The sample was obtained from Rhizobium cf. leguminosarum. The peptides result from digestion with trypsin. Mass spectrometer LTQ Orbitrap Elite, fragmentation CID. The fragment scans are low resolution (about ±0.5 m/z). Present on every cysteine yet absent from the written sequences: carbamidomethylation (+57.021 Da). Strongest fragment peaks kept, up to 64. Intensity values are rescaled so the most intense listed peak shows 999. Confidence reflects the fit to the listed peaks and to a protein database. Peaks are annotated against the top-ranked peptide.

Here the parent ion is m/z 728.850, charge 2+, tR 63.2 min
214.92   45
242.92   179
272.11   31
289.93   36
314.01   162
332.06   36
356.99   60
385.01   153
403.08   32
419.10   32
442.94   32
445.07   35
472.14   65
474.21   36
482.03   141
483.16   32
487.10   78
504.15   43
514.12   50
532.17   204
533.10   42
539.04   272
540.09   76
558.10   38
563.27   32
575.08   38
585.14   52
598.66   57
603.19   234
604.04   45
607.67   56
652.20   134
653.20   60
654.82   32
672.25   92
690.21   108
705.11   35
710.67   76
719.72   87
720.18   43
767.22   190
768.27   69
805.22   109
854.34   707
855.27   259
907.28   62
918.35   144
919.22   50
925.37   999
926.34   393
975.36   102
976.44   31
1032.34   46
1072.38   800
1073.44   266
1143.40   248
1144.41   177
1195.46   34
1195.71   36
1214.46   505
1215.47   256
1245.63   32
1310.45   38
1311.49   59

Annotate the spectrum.
482.03 y4, 539.04 y5, 652.20 y6, 767.22 y7, 854.34 y8, 925.37 y9, 1072.38 y10, 1143.40 y11, 1214.46 y12, 607.67 y12(2+), 242.92 b2, 314.01 b3, 385.01 b4, 532.17 b5, 603.19 b6, 690.21 b7, 805.22 b8, 918.35 b9, 975.36 b10, 1032.34 b11, 1195.46 b12, 1310.45 b13, 907.28 y9-H2O, 514.12 b5-H2O, 585.14 b6-H2O, 214.92 a2, 356.99 a4, 504.15 a5, 672.25 b7-H2O or y13(2+), 719.72 precursor-H2O(2+), 483.16 y4 iso1, 533.10 b5 iso1, 540.09 y5 iso1, 604.04 b6 iso1, 653.20 y6 iso1, 768.27 y7 iso1, 855.27 y8 iso1, 919.22 b9 iso1, 926.34 y9 iso1, 976.44 b10 iso1, 1073.44 y10 iso1, 1144.41 y11 iso1, 1215.47 y12 iso1

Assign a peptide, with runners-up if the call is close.
LEAAFASDLGGYDK - confident, 99%